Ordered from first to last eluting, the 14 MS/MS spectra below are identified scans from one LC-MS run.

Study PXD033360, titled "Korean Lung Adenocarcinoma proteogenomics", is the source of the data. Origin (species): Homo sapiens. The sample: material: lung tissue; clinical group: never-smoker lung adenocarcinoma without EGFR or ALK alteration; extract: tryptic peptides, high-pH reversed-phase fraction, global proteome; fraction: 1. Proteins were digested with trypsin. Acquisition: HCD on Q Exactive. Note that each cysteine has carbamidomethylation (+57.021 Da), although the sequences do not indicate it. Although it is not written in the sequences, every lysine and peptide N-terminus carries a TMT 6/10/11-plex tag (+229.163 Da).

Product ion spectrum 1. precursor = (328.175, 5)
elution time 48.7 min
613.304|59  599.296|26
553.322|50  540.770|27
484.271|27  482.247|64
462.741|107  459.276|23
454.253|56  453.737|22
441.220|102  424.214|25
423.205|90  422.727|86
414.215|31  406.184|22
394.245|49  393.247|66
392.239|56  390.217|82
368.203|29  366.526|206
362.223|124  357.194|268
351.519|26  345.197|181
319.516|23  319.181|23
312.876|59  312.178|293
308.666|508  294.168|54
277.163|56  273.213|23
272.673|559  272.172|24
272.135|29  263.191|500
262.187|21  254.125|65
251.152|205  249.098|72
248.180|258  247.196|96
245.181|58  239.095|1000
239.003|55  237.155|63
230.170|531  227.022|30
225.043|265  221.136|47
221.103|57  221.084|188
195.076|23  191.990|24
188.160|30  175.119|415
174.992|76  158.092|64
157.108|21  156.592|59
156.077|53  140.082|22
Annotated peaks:
175.119 → y1+ +R
312.178 → y2+ +H
156.592 → y2++
441.220 → y3+ +E
462.741 → y7++
345.197 → b1+ +D
251.152 → b2++ +R
308.666 → b3++ +D
357.194 → b4++ +P
414.215 → b5++ +N
366.526 → b7+++ +RN
157.108 → y1-H2O+
158.092 → y1-NH3+
294.168 → y2-H2O+
423.205 → y3-H2O+
453.737 → y7-H2O++
484.271 → b2-NH3+
599.296 → b3-NH3+
540.770 → b7-NH3++
368.203 → PNR internal
482.247 → PNRN internal
230.170 → cleaved tag
Shortlist:
* DRDPNRNVEHR 0.99
Molecular formula: C63[13C]4H110N25[15N]O22
Bonds covered: 9 of 10
Protein's organism: Homo sapiens

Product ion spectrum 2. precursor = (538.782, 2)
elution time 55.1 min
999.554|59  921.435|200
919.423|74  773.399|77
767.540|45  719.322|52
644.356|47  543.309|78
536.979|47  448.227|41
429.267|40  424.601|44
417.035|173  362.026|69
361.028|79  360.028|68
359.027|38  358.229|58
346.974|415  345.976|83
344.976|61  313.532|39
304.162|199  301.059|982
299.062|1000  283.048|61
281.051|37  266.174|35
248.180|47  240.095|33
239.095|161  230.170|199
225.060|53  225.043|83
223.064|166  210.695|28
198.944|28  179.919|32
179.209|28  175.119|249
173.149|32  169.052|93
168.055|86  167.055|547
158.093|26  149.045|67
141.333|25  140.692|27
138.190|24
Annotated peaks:
175.119 → y1+ +R
304.162 → y2+ +E
358.229 → b1+ +Q
429.267 → b2+ +A
543.309 → b3+ +N
644.356 → b4+ +T
773.399 → b5+ +E
158.093 → y1-NH3+
230.170 → cleaved tag
Shortlist:
* QANTEER 0.90
Molecular formula: C40[13C]4H74N13[15N]O17
Bonds covered: 6 of 6

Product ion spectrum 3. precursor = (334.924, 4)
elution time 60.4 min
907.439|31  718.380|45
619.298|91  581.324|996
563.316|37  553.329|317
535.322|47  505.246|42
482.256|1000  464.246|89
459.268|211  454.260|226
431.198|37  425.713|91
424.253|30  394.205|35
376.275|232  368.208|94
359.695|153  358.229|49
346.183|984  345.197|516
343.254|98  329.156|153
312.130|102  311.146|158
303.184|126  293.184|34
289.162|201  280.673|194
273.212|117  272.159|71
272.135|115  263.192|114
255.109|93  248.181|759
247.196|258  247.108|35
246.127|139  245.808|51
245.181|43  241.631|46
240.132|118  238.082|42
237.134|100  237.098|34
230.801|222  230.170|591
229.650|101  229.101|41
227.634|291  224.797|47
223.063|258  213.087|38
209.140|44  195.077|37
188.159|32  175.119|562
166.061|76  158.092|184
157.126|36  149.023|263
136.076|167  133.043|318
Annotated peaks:
175.119 → y1+ +R
289.162 → y2+ +N
346.183 → y3+ +G
459.268 → y4+ +L
619.298 → y5+ +C
345.197 → b1+ +D
482.256 → b2+ +H
241.631 → b2++
581.324 → b3+ +V
718.380 → b4+ +H
359.695 → b4++
240.132 → b4+++
158.092 → y1-NH3+
272.135 → y2-NH3+
329.156 → y3-NH3+
464.246 → b2-H2O+
563.316 → b3-H2O+
454.260 → a2+
553.329 → a3+
209.140 → HV-CO internal
237.134 → HV internal
133.043 → imm(C(cam))
230.170 → cleaved tag
Shortlist:
* DHVHCLGNR 0.99
Molecular formula: C52[13C]4H90N19[15N]O16S
Bonds covered: 8 of 8
Protein's organism: Homo sapiens

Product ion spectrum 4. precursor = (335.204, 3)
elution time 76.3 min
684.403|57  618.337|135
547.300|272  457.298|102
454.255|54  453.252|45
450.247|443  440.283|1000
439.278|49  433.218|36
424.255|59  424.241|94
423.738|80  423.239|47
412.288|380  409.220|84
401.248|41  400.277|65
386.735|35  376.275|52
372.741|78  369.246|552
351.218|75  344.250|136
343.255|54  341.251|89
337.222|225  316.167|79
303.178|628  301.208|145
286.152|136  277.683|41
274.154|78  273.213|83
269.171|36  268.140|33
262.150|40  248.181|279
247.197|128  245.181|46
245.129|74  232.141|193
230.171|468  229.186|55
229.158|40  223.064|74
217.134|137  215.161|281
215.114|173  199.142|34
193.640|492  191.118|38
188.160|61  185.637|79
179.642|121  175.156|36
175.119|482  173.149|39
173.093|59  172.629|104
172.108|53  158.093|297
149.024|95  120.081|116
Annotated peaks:
175.119 → y1+ +R
232.141 → y2+ +G
303.178 → y3+ +A
450.247 → y4+ +F
547.300 → y5+ +P
274.154 → y5++
618.337 → y6+ +A
193.640 → b1++ +R
229.158 → b2++ +A
277.683 → b3++ +P
351.218 → b4++ +F
386.735 → b5++ +A
158.093 → y1-NH3+
215.114 → y2-NH3+
286.152 → y3-NH3+
433.218 → y4-NH3+
440.283 → b2-NH3+
269.171 → b3-NH3++
684.403 → b4-NH3+
217.134 → PF-CO internal
245.129 → PF internal
316.167 → APF internal
120.081 → imm(F)
230.171 → cleaved tag
Shortlist:
* RAPFAGR 0.99
Molecular formula: C42[13C]4H75N14[15N]O10
Bonds covered: 6 of 6
Protein's organism: Homo sapiens

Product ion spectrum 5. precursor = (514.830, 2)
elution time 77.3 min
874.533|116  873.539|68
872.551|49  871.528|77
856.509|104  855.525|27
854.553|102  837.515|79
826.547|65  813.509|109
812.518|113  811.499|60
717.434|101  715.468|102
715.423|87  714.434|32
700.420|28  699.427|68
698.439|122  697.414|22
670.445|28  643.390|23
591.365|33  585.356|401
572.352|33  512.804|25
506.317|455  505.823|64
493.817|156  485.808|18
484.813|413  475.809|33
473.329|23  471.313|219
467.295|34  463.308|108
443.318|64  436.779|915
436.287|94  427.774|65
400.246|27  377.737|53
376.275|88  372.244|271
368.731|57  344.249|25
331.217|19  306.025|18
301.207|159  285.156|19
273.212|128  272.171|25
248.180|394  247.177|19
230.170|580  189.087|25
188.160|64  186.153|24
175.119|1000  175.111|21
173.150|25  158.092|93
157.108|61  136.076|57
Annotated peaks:
175.119 → y1+ +R
331.217 → y2+ +R
301.207 → b1+ +A
372.244 → b2+ +A
471.313 → b3+ +V
585.356 → b4+ +N
698.439 → b5+ +L
427.774 → b6++ +R
157.108 → y1-H2O+
158.092 → y1-NH3+
837.515 → b6-NH3+
273.212 → a1+
344.249 → a2+
443.318 → a3+
670.445 → a5+
505.823 → prec-H2O++
506.317 → prec-NH3++
285.156 → AVN internal
230.170 → cleaved tag
Shortlist:
* AAVNLRR 0.95
Molecular formula: C41[13C]4H82N15[15N]O11
Bonds covered: 6 of 6
Protein's organism: Homo sapiens

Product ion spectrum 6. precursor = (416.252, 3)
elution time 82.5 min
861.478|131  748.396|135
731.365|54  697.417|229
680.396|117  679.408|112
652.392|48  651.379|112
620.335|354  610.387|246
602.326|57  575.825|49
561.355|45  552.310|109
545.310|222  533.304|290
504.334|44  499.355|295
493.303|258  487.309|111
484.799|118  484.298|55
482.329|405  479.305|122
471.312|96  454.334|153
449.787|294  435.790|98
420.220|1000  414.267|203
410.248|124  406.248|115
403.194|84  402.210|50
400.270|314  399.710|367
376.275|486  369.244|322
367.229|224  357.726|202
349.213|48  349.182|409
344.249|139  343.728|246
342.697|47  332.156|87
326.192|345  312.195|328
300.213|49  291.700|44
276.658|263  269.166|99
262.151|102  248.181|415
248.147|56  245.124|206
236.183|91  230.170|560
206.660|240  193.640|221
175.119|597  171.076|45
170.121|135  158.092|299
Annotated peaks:
175.119 → y1+ +R
262.151 → y2+ +S
349.182 → y3+ +S
420.220 → y4+ +A
533.304 → y5+ +L
620.335 → y6+ +S
748.396 → y7+ +Q
861.478 → y8+ +I
193.640 → b1++ +R
499.355 → b2+ +I
357.726 → b4++ +QS
414.267 → b5++ +L
449.787 → b6++ +A
493.303 → b7++ +S
158.092 → y1-NH3+
245.124 → y2-NH3+
332.156 → y3-NH3+
402.210 → y4-H2O+
403.194 → y4-NH3+
602.326 → y6-H2O+
731.365 → y7-NH3+
482.329 → b2-NH3+
610.387 → b3-NH3+
697.417 → b4-NH3+
349.213 → b4-NH3++
484.298 → b7-H2O++
410.248 → prec-H2O+++
230.170 → cleaved tag
Shortlist:
* RIQSLASSR 0.99
Molecular formula: C49[13C]4H96N17[15N]O16
Bonds covered: 8 of 8
Protein's organism: Homo sapiens

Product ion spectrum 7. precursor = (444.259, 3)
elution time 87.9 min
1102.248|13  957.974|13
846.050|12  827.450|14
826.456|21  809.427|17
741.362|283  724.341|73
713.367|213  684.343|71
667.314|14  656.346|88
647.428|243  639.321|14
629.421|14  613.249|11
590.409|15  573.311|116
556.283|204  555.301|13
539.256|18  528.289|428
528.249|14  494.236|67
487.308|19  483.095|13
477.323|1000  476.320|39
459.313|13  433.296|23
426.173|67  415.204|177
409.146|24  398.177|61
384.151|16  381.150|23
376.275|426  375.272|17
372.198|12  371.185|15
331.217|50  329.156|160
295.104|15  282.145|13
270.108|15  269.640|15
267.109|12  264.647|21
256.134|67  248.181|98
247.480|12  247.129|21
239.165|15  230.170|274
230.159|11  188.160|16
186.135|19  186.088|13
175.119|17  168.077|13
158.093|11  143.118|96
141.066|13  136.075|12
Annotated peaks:
376.275 → y1+ +K
477.323 → y2+ +T
239.165 → y2++
590.409 → y3+ +L
647.428 → y4+ +G
555.301 → b3+ +MHG
684.343 → b4+ +E
741.362 → b5+ +G
371.185 → b5++
459.313 → y2-H2O+
230.159 → y2-H2O++
629.421 → y4-H2O+
713.367 → a5+
381.150 → HGEG internal
230.170 → cleaved tag
Shortlist:
* MHGEGLTK 0.85
Molecular formula: C52[13C]8H101N13[15N]2O16S
Bonds covered: 5 of 7
Protein's organism: Homo sapiens

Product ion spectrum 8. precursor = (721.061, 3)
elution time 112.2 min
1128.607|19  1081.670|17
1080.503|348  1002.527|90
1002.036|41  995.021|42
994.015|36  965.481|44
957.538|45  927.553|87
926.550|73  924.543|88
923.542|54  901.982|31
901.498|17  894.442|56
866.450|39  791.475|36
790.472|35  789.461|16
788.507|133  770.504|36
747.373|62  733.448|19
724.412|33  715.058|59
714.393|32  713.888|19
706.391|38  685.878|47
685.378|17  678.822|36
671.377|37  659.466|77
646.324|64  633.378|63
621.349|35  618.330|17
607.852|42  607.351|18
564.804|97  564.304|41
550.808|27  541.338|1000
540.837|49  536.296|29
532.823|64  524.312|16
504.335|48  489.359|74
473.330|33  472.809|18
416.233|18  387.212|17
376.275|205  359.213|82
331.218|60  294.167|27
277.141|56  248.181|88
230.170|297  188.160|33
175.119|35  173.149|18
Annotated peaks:
376.275 → y1+ +K
489.359 → y2+ +L
659.466 → y4+ +GI
788.507 → y5+ +E
472.809 → y6++ +R
1081.670 → y7+ +H
541.338 → y7++
901.982 → y14++
359.213 → b1+ +E
416.233 → b2+ +G
646.324 → b4+ +TE
747.373 → b5+ +T
894.442 → b6+ +F
965.481 → b7+ +A
1080.503 → b8+ +D
770.504 → y5-H2O+
532.823 → y7-NH3++
678.822 → b10-NH3++
331.218 → a1+
618.330 → a4+
866.450 → a6+
715.058 → prec-H2O+++
294.167 → HR internal
230.170 → cleaved tag
Shortlist:
* EGTETFADHREGILK 0.99
Molecular formula: C89[13C]8H155N23[15N]2O30
Bonds covered: 12 of 14
Protein's organism: Homo sapiens

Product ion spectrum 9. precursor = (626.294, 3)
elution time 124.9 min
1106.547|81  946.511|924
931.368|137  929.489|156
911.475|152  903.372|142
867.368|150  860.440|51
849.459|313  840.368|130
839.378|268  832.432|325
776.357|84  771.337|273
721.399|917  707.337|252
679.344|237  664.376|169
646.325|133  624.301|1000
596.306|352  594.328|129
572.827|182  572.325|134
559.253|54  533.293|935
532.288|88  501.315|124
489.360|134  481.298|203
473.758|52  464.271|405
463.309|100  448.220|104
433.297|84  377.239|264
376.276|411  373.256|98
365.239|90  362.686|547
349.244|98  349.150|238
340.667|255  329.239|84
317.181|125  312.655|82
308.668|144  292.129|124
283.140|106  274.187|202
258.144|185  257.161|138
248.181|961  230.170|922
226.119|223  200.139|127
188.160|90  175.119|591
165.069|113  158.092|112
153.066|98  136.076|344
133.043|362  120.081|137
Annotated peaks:
175.119 → y1+ +R
274.187 → y2+ +V
373.256 → y3+ +V
501.315 → y4+ +Q
664.376 → y5+ +Y
721.399 → y6+ +G
849.459 → y7+ +Q
946.511 → y8+ +P
473.758 → y8++
1106.547 → y9+ +C
377.239 → b1+ +F
464.271 → b2+ +S
624.301 → b3+ +C
771.337 → b4+ +M[Oxidation]
931.368 → b5+ +C
158.092 → y1-NH3+
257.161 → y2-NH3+
832.432 → y7-NH3+
929.489 → y8-NH3+
707.337 → b4-CH4SO+
867.368 → b5-CH4SO+
349.244 → a1+
596.306 → a3+
903.372 → a5+
226.119 → PQ internal
283.140 → PQG internal
292.129 → YQ internal
349.150 → QGY internal
448.220 → GYQV internal
120.081 → imm(F)
133.043 → imm(C(cam))
136.076 → imm(Y)
230.170 → cleaved tag
Shortlist:
* FSCM[Oxidation]CPQGYQVVR 0.99
Molecular formula: C77[13C]4H126N21[15N]O23S3
Bonds covered: 12 of 12
Protein's organism: Homo sapiens

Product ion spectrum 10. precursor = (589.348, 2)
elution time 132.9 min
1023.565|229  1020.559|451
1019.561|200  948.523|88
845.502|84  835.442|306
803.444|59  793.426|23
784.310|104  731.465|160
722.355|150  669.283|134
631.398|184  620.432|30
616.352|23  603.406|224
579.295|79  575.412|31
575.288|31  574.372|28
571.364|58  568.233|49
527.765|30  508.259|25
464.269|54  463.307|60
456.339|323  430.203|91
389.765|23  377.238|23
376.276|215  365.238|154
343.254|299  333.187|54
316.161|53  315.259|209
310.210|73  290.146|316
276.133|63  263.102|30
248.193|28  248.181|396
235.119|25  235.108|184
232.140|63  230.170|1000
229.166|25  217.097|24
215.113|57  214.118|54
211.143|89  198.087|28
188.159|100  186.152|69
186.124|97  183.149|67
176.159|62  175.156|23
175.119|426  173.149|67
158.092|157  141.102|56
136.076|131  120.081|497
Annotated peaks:
175.119 → y1+ +R
232.140 → y2+ +G
333.187 → y3+ +T
575.288 → y5+ +QN
722.355 → y6+ +F
835.442 → y7+ +L
343.254 → b1+ +I
456.339 → b2+ +L
603.406 → b3+ +F
731.465 → b4+ +Q
845.502 → b5+ +N
158.092 → y1-NH3+
215.113 → y2-NH3+
316.161 → y3-NH3+
430.203 → y4-NH3+
315.259 → a1+
575.412 → a3+
120.081 → imm(F)
230.170 → cleaved tag
Shortlist:
* ILFQNTGR 0.99
Molecular formula: C50[13C]4H89N14[15N]O14
Bonds covered: 7 of 7
Protein's organism: Homo sapiens

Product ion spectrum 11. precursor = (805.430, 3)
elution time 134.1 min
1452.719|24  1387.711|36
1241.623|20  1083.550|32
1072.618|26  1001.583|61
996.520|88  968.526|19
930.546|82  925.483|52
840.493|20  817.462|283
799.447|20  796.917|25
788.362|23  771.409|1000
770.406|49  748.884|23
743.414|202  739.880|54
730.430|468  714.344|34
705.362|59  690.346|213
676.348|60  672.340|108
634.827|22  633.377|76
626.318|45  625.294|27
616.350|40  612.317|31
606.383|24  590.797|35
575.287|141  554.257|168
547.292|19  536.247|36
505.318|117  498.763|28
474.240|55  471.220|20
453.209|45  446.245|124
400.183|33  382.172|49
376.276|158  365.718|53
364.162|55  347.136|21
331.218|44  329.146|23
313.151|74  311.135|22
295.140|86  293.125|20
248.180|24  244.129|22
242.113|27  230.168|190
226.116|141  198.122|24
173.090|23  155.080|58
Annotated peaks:
376.276 → y1+ +K
505.318 → y2+ +E
633.377 → y3+ +Q
730.430 → y4+ +P
365.718 → y4++
817.462 → y5+ +S
930.546 → y6+ +L
1001.583 → y7+ +A
1072.618 → y8+ +A
331.218 → b1+ +T
446.245 → b2+ +D
575.287 → b3+ +E
672.340 → b4+ +P
771.409 → b5+ +V
925.483 → b7+ +PG
996.520 → b8+ +A
1083.550 → b9+ +S
1241.623 → b11+ +SA
616.350 → y3-NH3+
799.447 → y5-H2O+
547.292 → a3+
743.414 → a5+
968.526 → a8+
155.080 → PG internal
173.090 → AT internal
198.122 → PQ-CO internal
226.116 → PQ internal
244.129 → ATA internal
295.140 → SPQ-H2O internal
313.151 → SPQ internal
400.183 → PGASS internal
471.220 → PGASSA internal
230.168 → cleaved tag
Shortlist:
* TDEPVPGASSATAALSPQEK 0.99
Molecular formula: C98[13C]8H174N24[15N]2O37
Bonds covered: 17 of 19
Protein's organism: Homo sapiens

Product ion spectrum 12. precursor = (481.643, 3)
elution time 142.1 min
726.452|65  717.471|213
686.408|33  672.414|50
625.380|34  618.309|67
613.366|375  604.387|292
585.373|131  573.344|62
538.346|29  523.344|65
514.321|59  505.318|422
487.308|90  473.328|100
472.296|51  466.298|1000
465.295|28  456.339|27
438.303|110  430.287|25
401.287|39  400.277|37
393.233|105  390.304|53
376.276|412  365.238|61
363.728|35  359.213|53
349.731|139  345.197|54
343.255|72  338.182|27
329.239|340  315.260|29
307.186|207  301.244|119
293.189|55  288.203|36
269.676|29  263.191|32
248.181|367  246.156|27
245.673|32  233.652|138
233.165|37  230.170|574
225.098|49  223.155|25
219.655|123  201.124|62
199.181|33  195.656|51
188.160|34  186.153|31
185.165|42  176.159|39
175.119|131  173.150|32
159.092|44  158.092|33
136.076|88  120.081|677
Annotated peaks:
376.276 → y1+ +K
505.318 → y2+ +E
604.387 → y3+ +V
717.471 → y4+ +L
329.239 → b1+ +V
466.298 → b2+ +H
233.652 → b2++
613.366 → b3+ +F
307.186 → b3++
726.452 → b4+ +I
363.728 → b4++
487.308 → y2-H2O+
301.244 → a1+
438.303 → a2+
585.373 → a3+
120.081 → imm(F)
230.170 → cleaved tag
Shortlist:
* VHFILVEK 0.99
Molecular formula: C64[13C]8H117N13[15N]2O15
Bonds covered: 7 of 7
Protein's organism: Homo sapiens

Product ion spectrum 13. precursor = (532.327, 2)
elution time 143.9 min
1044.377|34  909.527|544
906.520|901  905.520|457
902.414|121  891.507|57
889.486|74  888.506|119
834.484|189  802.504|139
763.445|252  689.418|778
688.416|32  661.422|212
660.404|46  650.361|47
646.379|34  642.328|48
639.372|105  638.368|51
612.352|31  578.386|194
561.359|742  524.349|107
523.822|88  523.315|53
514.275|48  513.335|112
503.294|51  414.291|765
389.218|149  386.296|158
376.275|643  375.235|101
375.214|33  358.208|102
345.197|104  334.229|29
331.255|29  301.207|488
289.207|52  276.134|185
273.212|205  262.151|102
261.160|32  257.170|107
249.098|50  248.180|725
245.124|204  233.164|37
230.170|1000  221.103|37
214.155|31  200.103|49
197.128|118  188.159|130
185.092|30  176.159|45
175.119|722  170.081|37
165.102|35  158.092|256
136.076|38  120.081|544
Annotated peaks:
175.119 → y1+ +R
262.151 → y2+ +S
375.235 → y3+ +L
503.294 → y4+ +Q
650.361 → y5+ +F
763.445 → y6+ +L
301.207 → b1+ +A
414.291 → b2+ +L
561.359 → b3+ +F
689.418 → b4+ +Q
802.504 → b5+ +L
158.092 → y1-NH3+
245.124 → y2-NH3+
358.208 → y3-NH3+
273.212 → a1+
386.296 → a2+
661.422 → a4+
233.164 → LF-CO internal
261.160 → LF internal
276.134 → FQ internal
389.218 → LFQ internal
120.081 → imm(F)
230.170 → cleaved tag
Shortlist:
* ALFQLSR 0.99
Molecular formula: C46[13C]4H83N12[15N]O12
Bonds covered: 6 of 6
Protein's organism: Homo sapiens

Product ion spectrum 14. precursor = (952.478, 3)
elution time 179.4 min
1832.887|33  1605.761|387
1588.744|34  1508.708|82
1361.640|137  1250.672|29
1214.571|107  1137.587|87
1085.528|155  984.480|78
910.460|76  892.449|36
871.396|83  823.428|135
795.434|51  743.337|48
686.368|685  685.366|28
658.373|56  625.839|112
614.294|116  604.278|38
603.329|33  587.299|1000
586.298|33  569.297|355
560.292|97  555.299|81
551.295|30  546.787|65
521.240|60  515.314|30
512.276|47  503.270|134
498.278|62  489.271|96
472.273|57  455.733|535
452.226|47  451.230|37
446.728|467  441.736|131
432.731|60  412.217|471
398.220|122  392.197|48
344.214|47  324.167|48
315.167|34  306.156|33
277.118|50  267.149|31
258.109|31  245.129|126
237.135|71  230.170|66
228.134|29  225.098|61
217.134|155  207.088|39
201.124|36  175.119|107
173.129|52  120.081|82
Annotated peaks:
175.119 → y1+ +R
451.230 → y3+ +FE
614.294 → y4+ +Y
743.337 → y5+ +E
871.396 → y6+ +Q
984.480 → y7+ +L
1085.528 → y8+ +T
1214.571 → y9+ +E
1361.640 → y10+ +F
1508.708 → y11+ +F
1605.761 → y12+ +P
1832.887 → y14+ +NL
344.214 → b1+ +N
472.273 → b2+ +Q
587.299 → b3+ +D
686.368 → b4+ +V
823.428 → b5+ +H
412.217 → b5++
910.460 → b6+ +S
455.733 → b6++
512.276 → b7++ +I
1137.587 → b8+ +N
569.297 → b8++
1250.672 → b9+ +L
625.839 → b9++
1588.744 → y12-NH3+
892.449 → b6-H2O+
446.728 → b6-H2O++
503.270 → b7-H2O++
560.292 → b8-H2O++
658.373 → a4+
795.434 → a5+
173.129 → SI-CO internal
201.124 → SI internal
207.088 → HS-H2O internal
217.134 → PF-CO internal
225.098 → HS internal
228.134 → IN internal
237.135 → VH internal
245.129 → PF internal
258.109 → QE internal
277.118 → FE internal
306.156 → VHS-H2O internal
315.167 → SIN internal
324.167 → VHS internal
392.197 → PFF internal
452.226 → HSIN internal
521.240 → PFFE internal
120.081 → imm(F)
230.170 → cleaved tag
Shortlist:
* NQDVHSINLPFFETLQEYFER 0.99
Molecular formula: C128[13C]4H192N31[15N]O39
Bonds covered: 19 of 20
Protein's organism: Homo sapiens